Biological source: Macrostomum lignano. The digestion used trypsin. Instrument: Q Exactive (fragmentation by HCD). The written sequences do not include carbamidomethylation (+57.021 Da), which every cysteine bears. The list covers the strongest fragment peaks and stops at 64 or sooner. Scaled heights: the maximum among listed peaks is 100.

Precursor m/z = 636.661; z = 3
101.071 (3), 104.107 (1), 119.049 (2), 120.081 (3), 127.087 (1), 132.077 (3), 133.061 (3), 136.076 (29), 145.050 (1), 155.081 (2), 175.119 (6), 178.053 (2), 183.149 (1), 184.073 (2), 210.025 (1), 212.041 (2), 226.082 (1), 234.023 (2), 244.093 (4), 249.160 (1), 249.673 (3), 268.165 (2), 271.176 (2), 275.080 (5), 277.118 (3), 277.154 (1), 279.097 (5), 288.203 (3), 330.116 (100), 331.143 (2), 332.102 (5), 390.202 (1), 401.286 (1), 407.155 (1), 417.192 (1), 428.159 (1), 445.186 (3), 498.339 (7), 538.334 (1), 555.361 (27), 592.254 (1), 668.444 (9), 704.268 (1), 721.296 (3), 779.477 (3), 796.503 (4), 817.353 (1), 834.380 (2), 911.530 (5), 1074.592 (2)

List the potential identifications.
NCGLFELYDQLGPIIR 0.99

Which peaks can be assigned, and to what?
101.071,Imm-Q
120.081,Imm-F
127.087,internal GP-CO
136.076,Imm-Y
155.081,internal GP
175.119,y1
244.093,internal DQ
249.160,internal LY-CO
249.673,y4++
268.165,internal LGP
271.176,y2-NH3
275.080,b2
277.118,internal FE
277.154,internal LY
279.097,internal YD
288.203,y2
331.143,internal CGL
332.102,b3
390.202,internal LFE
401.286,y3
407.155,internal YDQ
417.192,a4
428.159,b4-NH3
445.186,b4
498.339,y4
538.334,y5-NH3
555.361,y5
592.254,b5
668.444,y6
704.268,b6-NH3
721.296,b6
779.477,y7-NH3
796.503,y7
817.353,b7-NH3
834.380,b7
911.530,y8
1074.592,y9

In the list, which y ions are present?
y1, y2, y3, y4, y5, y6, y7, y8 and y9.

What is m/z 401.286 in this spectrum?
m/z 401.286: y3, the last 3 residues (IIR), charge 1+.

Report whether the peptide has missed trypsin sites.
None present.